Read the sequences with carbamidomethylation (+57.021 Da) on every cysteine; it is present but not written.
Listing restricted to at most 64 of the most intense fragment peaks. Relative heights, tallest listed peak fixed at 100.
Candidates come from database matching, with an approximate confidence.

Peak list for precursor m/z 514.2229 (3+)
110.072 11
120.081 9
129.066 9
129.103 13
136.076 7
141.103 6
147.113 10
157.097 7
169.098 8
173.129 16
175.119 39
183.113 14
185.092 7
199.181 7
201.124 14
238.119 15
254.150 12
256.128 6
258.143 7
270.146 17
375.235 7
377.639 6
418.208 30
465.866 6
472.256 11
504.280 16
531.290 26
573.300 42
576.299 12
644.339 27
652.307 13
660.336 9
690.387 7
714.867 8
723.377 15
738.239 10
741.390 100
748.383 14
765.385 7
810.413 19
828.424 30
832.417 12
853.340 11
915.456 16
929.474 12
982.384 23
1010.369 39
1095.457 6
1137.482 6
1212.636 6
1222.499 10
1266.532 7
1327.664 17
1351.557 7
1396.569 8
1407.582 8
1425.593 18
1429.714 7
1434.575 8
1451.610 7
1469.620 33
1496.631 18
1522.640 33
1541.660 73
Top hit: AGQEEGATVEIGGER, carrying a calcium ion in place of two protons (+37.947 Da) at an undetermined site, probability 40%
Measured neutral mass: 1539.647 Da
Matched peaks:
175.119	y1 +R
418.208	y4 +GGE
531.290	y5 +I
660.336	y6 +E
1469.620	y14
129.066	b2 +AG
1010.369	b10
741.390	y7-H2O
1137.482	y11-H2O
1266.532	y12-H2O
1451.610	y14-H2O
982.384	a10

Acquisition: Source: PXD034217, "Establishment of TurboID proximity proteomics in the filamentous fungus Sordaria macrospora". Species of origin: Sordaria macrospora. The protease used was trypsin. For these measurements the instrument was Q Exactive HF. Multiply charged fragments may be listed at their singly charged m/z, since the data were charge-deconvoluted.